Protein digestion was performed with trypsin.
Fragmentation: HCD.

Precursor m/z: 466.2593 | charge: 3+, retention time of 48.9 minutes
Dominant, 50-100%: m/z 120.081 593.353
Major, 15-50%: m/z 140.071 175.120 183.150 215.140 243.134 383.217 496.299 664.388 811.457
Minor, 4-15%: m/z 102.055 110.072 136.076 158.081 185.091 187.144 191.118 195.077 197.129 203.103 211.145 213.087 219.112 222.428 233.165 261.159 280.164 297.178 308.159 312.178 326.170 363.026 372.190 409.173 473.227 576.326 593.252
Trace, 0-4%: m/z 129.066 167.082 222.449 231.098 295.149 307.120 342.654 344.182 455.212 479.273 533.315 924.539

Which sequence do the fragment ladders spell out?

For the precursor at m/z 466.2593 in charge state 3+, the neutral mass is 1395.756 Da.

Here is the y series, read from the C-terminus and starting from water plus a proton (19.018):
y1 175.120: +156.102 = R
y2 312.178: +137.058 = H
y3 383.217: +71.039 = A
y4 496.299: +113.082 = L/I
y5 593.353: +97.054 = P
y6 664.388: +71.035 = A
y7 811.457: +147.069 = F
y8 924.539: +113.082 = L/I
End of the y ladder to MH+: 472.22 = residues not identified by this step

Stepping through the b ions from the N-terminus, beginning from a proton (1.007):
b2 231.098: +230.091 = a mass that would fit E + T, or M + V
b3 344.182: +113.084 = L/I
b4 473.227: +129.045 = E

Partial sequence: [230.091 Da]LELFAPLAHR. I and L are not distinguished.

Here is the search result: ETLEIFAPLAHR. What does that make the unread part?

230.091 Da is ET, whose residues add up to 230.090.
Total: 1395.751 Da calculated, 1395.756 Da from the precursor.

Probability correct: 99%
Ions assigned: 175.12 = y_1 | 312.18 = y_2 | 383.22 = y_3 | 496.30 = y_4 | 593.35 = y_5 | 297.18 = y_5²⁺ | 664.39 = y_6 | 811.46 = y_7 | 924.54 = y_8 | 231.10 = b_2 | 344.18 = b_3 | 473.23 = b_4 | 295.15 = y_2-NH3 | 479.27 = y_4-NH3 | 576.33 = y_5-NH3 | 213.09 = b_2-H2O | 326.17 = b_3-H2O | 455.21 = b_4-H2O | 102.06 = a_1 | 203.10 = a_2 | 183.15 = int PL-CO | 187.14 = int TL-CO | 191.12 = int FA-CO | 197.13 = int TL-H2O | 211.15 = int PL | 215.14 = int TL | 219.11 = int FA | 233.17 = int IF-CO | 243.13 = int LE | 261.16 = int IF | 110.07 = immonium H | 120.08 = immonium F